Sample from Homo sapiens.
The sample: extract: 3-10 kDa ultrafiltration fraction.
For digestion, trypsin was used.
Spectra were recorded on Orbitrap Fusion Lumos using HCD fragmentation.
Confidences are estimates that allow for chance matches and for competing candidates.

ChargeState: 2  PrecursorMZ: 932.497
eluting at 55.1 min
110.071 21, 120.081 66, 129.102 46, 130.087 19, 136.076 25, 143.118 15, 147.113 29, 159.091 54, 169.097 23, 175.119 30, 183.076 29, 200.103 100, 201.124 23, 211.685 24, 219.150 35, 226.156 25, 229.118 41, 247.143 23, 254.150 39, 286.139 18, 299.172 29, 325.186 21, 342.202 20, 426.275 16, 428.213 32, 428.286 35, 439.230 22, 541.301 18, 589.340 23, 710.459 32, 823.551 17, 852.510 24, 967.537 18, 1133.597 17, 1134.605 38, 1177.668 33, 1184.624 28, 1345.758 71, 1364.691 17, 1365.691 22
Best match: [Delta:H(2)C(2)]-VQANLGAPDINIEGLDAK [40%] or anything else [60%]
Precursor neutral mass: 1862.979 Da
Explained peaks: 129.10 (y1-H2O), 254.15 (b2), 147.11 (y1), 1184.62 (y11), 226.16 (a2), 201.12 (y2-NH3), 439.23 (b4), 325.19 (b3), 130.09 (y1-NH3)